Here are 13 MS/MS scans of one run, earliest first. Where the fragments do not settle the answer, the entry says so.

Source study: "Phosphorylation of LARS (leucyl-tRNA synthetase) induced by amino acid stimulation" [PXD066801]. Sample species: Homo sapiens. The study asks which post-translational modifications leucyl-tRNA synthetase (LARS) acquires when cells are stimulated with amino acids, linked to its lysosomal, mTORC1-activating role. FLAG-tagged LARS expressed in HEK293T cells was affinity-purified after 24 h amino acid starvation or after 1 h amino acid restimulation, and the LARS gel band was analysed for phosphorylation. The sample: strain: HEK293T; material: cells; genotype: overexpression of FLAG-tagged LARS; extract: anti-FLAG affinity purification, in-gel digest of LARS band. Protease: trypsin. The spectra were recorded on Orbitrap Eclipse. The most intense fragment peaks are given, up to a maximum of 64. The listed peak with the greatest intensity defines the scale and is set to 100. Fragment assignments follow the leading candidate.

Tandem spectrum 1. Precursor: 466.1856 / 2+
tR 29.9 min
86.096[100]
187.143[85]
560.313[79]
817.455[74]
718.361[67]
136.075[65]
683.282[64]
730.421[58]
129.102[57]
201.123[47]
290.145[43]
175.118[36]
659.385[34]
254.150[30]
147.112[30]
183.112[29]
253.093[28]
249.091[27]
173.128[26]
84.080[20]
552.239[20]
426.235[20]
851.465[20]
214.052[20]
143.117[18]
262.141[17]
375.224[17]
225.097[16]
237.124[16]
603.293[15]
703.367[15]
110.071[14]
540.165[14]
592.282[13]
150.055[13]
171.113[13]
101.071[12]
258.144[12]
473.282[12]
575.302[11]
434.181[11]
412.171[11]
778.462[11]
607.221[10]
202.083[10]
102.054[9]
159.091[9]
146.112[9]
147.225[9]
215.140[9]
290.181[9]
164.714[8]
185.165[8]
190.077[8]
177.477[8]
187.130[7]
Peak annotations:
y1 +R	175.118
y2 +D	290.145
y4 +FD	552.239
y5 +M	683.282
b2 +TM(+15.99)	249.091
Proposed peptides: {"TM(+15.99)MFDDR": "70%"}

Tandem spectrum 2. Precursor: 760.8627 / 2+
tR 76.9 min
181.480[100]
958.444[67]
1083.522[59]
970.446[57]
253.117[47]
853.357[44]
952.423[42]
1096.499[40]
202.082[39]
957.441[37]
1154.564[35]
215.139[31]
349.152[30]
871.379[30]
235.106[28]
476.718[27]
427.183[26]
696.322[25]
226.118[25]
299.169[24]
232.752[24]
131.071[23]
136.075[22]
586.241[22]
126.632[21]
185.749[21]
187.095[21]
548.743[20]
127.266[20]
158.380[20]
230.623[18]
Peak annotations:
y2 +SF	253.117
b2 +NS	202.082
b8	871.379
b9 +V	970.446
b10 +I	1083.522
b11 +A	1154.564
y2-H2O	235.106
y3-H2O	349.152
b8-H2O	853.357
b8-H2O(2+)	427.183
b9-H2O	952.423
b9-H2O(2+)	476.718
int(IAN)	299.169
Proposed peptides: {"NSVC(+57.02)HTATVIANSF": "90%"}
Molecular formula: C64H101N19O22S
Intensity explained: 47%
Backbone bonds with an ion: 6 of 13
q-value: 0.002
Protein match: 26S proteasome non-ATPase regulatory subunit 1 (PSMD1, Q99460)

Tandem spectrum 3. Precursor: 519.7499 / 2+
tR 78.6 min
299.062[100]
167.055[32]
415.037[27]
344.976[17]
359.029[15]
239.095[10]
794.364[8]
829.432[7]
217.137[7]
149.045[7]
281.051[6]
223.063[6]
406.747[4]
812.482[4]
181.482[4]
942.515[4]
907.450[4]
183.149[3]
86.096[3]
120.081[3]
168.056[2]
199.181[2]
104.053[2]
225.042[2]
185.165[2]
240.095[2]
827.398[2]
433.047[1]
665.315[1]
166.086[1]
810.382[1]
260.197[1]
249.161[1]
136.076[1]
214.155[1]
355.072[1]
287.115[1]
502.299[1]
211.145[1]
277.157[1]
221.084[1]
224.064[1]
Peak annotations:
y1 +F	166.086
y5	665.315
y6 +E	794.364
y7 +L	907.450
a2	217.137
imm L/I	86.096
imm M	104.053
imm F	120.081
Proposed peptides: {"MLEDRDLF": "75%"}

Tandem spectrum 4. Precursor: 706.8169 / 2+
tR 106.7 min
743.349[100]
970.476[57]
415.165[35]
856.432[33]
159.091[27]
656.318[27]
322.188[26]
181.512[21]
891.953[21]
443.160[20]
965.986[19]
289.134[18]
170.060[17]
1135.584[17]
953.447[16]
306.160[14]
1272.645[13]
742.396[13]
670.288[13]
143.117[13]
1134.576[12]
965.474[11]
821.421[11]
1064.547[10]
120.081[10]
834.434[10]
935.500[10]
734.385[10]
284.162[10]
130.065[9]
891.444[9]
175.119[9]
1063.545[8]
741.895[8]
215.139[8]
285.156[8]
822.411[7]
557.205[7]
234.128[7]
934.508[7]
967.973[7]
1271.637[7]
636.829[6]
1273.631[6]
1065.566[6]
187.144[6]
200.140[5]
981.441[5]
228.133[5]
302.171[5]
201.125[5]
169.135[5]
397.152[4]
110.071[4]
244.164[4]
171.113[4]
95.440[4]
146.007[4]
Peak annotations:
y1 +R	175.119
y5	656.318
y6 +S	743.349
y7 +I	856.432
y8 +N	970.476
b4	443.160
b5 +N	557.205
b6 +I	670.288
y8-NH3	953.447
a4	415.165
int(GIN)	285.156
imm F	120.081
Proposed peptides: {"C(+39.99)EGINISGNFYR": "35%"}

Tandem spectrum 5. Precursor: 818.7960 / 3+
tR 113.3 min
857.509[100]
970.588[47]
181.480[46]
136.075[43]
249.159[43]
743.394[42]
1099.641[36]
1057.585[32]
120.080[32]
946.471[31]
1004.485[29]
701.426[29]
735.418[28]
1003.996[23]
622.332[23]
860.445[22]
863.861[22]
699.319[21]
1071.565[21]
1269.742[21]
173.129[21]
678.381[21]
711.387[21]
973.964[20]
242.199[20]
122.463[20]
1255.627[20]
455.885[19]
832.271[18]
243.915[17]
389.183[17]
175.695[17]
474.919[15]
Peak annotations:
y7	701.426
y9 +GV	857.509
y10 +L	970.588
y11 +E	1099.641
y13 +GL	1269.742
b7	735.418
b10 +PPQ	1057.585
a2	173.129
Proposed peptides: {"LSLNHLGPPQQGLELGVGDGVLLK": "90%"}
Molecular formula: C110H184N30O33
Intensity explained: 34%
Backbone bonds with an ion: 7 of 23
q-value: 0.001
Protein match: DNA ligase 1 (LIG1, P18858)

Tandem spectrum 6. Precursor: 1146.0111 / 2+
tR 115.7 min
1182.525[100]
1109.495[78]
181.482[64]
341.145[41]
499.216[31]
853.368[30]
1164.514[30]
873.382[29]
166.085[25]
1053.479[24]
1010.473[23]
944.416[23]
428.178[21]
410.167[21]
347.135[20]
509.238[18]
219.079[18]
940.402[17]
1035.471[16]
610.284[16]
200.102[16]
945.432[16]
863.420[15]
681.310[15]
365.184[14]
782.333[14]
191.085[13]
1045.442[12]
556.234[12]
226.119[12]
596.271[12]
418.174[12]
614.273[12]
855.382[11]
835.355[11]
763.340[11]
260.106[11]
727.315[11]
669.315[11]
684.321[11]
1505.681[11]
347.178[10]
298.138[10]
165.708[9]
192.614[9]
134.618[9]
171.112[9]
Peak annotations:
y1 +F	166.085
y3 +QA	365.184
y11	1109.495
b5	428.178
b6 +A	499.216
b7 +G	556.234
b9 +PE	782.333
b10 +A	853.368
b11 +S	940.402
b12 +L	1053.479
b13 +E	1182.525
b5-H2O	410.167
b10-H2O	835.355
b12-H2O	1035.471
b13-H2O	1164.514
int(SM-CO)	191.085
int(QA)	200.102
int(SM)	219.079
int(AGP)	226.119
int(MQ)	260.106
int(PEA)	298.138
int(PGAD)	341.145
int(SMQA)	418.174
Proposed peptides: {"GDPTGAGPEASLEPGADSVSMQAF": "90%"}
Molecular formula: C96H147N25O38S
Intensity explained: 60%
Backbone bonds with an ion: 10 of 23
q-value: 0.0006
Protein match: RNA-binding protein 10 (RBM10, P98175)

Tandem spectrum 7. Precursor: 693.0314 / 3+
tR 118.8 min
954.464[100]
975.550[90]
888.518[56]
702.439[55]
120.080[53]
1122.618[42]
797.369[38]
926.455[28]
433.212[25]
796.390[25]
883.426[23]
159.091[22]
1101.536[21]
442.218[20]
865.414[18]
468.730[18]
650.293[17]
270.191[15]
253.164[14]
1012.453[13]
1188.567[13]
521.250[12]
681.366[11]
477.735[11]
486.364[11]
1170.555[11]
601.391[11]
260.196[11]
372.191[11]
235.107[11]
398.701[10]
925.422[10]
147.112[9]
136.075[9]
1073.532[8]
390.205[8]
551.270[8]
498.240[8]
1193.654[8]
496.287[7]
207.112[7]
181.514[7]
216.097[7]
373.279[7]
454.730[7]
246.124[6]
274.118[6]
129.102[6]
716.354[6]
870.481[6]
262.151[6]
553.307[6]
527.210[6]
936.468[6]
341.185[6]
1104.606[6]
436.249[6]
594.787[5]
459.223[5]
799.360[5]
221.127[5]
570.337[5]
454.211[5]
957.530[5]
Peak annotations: no ion series assigned
Proposed peptides: no reliable match

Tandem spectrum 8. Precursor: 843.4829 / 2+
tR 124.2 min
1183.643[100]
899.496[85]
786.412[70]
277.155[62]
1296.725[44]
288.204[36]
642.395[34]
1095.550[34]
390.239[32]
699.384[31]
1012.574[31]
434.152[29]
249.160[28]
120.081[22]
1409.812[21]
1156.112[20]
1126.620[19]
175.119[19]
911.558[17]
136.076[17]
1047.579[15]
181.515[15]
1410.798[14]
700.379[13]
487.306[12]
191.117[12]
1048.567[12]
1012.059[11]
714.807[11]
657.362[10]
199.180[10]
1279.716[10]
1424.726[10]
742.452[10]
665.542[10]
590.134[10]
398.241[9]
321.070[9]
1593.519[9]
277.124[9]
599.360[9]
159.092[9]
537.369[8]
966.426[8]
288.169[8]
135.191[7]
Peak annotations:
y1 +R	175.119
y6	699.384
y7 +S	786.412
y8 +L	899.496
y9 +L	1012.574
y10 +N	1126.620
y11 +G	1183.643
y12 +L	1296.725
y13 +L	1409.812
b2 +YL	277.155
b3 +L	390.239
b6-NH3	657.362
a2	249.160
int(LLGN)	398.241
imm Y	136.076
Proposed peptides: {"YLLLGNLLSPDNVVR": "99%"}
Molecular formula: C77H128N20O22
Intensity explained: 57%
Backbone bonds with an ion: 9 of 14
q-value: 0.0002
Protein match: Importin-5 (IPO5, O00410)

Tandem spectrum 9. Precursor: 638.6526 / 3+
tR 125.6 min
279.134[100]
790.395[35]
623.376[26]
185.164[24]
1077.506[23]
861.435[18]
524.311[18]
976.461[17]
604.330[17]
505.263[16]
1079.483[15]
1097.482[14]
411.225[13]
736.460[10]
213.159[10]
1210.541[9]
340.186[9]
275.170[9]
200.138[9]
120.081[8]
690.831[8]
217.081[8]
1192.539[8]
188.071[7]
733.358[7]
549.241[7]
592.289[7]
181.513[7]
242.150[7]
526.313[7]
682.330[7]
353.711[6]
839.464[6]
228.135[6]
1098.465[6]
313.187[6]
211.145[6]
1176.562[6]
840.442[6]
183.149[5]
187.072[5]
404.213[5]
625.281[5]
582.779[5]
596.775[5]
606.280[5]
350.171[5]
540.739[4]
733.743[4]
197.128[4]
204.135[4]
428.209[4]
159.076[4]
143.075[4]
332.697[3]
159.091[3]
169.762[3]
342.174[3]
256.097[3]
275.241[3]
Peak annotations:
y2 +PY	279.134
y3 +A	350.171
b2 +NL	228.135
b3 +N	342.174
b10	1097.482
b10(2+)	549.241
b11 +I	1210.541
b13(2+) +LG	690.831
b11-H2O	1192.539
b11-H2O(2+)	596.775
b13-NH3(2+)	682.330
a2	200.138
int(LGA)	242.150
int(GALA)	313.187
Proposed peptides: {"NLNPHSTMDSILGALAPY": "90%"}
Molecular formula: C84H132N22O27S
Intensity explained: 31%
Backbone bonds with an ion: 7 of 17
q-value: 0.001
Protein match: RNA-binding protein 10 (RBM10, P98175)

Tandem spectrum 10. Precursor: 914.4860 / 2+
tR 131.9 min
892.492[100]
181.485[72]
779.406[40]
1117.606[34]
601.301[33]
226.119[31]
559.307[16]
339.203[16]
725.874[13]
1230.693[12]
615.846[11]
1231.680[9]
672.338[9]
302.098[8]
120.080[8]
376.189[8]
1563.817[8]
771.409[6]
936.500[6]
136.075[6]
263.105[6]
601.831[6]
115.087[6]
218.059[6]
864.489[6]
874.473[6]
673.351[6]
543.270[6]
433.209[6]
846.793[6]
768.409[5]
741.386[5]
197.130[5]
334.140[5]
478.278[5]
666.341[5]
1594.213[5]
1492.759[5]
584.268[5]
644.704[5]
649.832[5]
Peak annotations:
y8	936.500
b5	478.278
b8 +TAE	779.406
b9 +I	892.492
b11 +PQ	1117.606
b11(2+)	559.307
b12 +I	1230.693
b12(2+)	615.846
b15 +FDA	1563.817
y4-H2O	433.209
b9-H2O	874.473
int(PQ)	226.119
int(FD)	263.105
int(FDA)	334.140
int(IPQ)	339.203
int(IFD)	376.189
int(PQIFD)	601.301
int(PQIFDA)	672.338
imm F	120.080
Proposed peptides: {"LGGHITAEIPQIFDAVF": "90%"}
Molecular formula: C86H130N20O24
Intensity explained: 64%
Backbone bonds with an ion: 6 of 16
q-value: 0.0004
Protein match: Exportin-1 (XPO1, O14980)

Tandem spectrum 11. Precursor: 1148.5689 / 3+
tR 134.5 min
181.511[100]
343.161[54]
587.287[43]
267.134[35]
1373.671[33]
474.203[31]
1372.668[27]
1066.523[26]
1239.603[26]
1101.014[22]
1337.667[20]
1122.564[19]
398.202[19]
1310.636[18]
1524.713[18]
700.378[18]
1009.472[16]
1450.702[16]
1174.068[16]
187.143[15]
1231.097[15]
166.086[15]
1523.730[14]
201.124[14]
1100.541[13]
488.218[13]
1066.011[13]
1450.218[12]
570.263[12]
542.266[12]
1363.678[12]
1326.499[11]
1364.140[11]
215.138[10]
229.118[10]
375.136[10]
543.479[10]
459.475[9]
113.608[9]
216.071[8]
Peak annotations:
y1 +F	166.086
y2 +T	267.134
y27(2+)	1372.668
b2 +VE	229.118
b3 +N	343.161
b4 +M	474.203
b5 +I	587.287
b12	1337.667
b5-NH3	570.263
b29-NH3(2+)	1450.702
b30-H2O(2+)	1523.730
a2	201.124
int(LT-CO)	187.143
int(LT)	215.138
int(ENM)	375.136
int(ENMI)	488.218
Proposed peptides: {"VENMIIPAQGHFGISAATGGLADDHDVLSFLTF": "90%"}
Molecular formula: C155H235N39O48S
Intensity explained: 42%
Backbone bonds with an ion: 8 of 32
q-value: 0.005
Protein match: Protein ERGIC-53 (LMAN1, P49257)

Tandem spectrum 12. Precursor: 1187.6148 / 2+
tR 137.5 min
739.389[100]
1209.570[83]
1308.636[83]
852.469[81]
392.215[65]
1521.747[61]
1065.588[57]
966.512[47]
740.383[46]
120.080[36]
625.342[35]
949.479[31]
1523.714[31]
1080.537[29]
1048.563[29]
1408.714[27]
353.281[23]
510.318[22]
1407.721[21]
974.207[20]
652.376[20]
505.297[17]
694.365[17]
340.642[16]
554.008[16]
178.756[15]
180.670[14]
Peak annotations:
y7	966.512
y8 +V	1065.588
b7	740.383
b12	1308.636
b13 +V	1407.721
y7-NH3	949.479
y8-NH3	1048.563
b13+i	1408.714
Proposed peptides: {"DVNNILADPENIVTYKNRER via the M+1 peak": "60%"}

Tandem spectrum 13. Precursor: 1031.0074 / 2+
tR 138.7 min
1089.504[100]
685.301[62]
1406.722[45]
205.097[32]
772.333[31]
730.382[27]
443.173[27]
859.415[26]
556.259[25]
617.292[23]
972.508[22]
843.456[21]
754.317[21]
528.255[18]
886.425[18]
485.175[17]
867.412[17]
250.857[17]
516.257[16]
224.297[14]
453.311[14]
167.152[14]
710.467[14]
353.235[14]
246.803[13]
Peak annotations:
y1 +W	205.097
y9	1089.504
b5	617.292
b6 +L	730.382
b7 +L	843.456
b8 +E	972.508
int(PGC(+57.02)Q)	443.173
int(PGC(+57.02)QL)	556.259
int(PGC(+57.02)QLE)	685.301
Proposed peptides: {"LLC(+57.02)ETLLEPGC(+57.02)QLESLW": "90%"}
Molecular formula: C91H145N21O29S2
Intensity explained: 52%
Backbone bonds with an ion: 5 of 16
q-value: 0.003
Protein match: Ribonuclease inhibitor (RNH1, P13489)